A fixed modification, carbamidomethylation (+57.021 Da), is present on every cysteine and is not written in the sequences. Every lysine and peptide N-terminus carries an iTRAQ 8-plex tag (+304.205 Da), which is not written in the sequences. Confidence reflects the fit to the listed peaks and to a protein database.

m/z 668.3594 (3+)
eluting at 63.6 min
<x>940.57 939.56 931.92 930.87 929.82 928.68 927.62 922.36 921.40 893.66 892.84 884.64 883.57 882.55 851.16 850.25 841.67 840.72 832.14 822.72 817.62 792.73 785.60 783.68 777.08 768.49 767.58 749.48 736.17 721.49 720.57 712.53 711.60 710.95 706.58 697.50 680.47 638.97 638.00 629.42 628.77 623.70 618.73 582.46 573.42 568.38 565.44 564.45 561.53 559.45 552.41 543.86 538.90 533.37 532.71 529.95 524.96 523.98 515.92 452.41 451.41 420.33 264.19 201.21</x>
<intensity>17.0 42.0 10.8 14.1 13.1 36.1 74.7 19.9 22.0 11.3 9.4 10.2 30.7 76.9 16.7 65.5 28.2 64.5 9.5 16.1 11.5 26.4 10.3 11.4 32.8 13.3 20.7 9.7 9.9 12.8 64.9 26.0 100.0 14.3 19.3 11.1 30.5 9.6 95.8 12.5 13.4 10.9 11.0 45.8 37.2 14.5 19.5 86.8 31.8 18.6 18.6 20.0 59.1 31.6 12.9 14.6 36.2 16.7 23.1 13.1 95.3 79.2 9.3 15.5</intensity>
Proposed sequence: DLFSDGHSEFLK
How sure: near certain
Calculated monoisotopic mass: 2002.0621 Da
Error: -2.9 ppm
Matched intensity: 68%
Backbone bonds with an ion: 11 of 11
Source protein: Protein disulfide-isomerase A3 (Pdia3, P11598)
Location: 162-173
Observed mass: 2002.056 Da
Order taken from the database: none
Fragment ions: 451.41 = y1; 564.45 = y2; 711.60 = y3; 840.72 = y4; 927.62 = y5; 561.53 = y7²⁺; 736.17 = y10²⁺; 792.73 = y11²⁺; 420.33 = b1; 533.37 = b2; 680.47 = b3; 767.58 = b4; 882.55 = b5; 939.56 = b6; 538.90 = b7²⁺; 582.46 = b8²⁺; 720.57 = b10²⁺; 777.08 = b11²⁺; 749.48 = b4-H2O; 529.95 = b7-H2O²⁺; 638.00 = b9-H2O²⁺; 452.41 = y1 iso1; 565.44 = y2 iso1; 712.53 = y3 iso1; 768.49 = b4 iso1; 841.67 = y4 iso1; 883.57 = b5 iso1; 928.68 = y5 iso1; 940.57 = b6 iso1

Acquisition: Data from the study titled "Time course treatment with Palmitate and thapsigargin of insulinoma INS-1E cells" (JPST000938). This sample is of Rattus rattus origin. Conditions of this sample: material: INS-1E insulinoma cells; strain: INS-1E. Enzyme: trypsin. Data were collected with CID fragmentation on LTQ Orbitrap Velos. Fragment masses are of low resolution, good to about 0.5 m/z.